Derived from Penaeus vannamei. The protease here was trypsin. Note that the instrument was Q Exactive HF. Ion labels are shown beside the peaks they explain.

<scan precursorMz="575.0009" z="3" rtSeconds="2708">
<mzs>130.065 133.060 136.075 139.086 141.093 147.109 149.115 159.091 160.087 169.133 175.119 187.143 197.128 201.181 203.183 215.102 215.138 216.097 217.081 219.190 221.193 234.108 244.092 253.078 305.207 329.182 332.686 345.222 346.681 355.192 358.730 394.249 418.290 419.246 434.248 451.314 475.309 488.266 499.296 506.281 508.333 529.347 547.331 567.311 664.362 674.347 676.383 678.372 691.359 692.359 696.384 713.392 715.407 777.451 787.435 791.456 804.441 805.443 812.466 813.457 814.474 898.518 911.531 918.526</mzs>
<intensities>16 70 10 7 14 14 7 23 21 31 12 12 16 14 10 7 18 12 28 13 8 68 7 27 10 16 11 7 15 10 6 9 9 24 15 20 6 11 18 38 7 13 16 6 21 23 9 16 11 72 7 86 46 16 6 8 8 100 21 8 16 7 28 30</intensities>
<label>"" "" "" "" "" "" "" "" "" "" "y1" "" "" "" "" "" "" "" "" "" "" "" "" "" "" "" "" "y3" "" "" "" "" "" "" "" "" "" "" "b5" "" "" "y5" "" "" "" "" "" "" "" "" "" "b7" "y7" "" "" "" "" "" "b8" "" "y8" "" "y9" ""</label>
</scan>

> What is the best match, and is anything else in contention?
{"RTGAIVDVPVGEAILGR": "almost certain"}

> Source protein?
ATP synthase subunit alpha (D3W7E4), residues 130 to 146 (other genes whose proteins hold it: 1).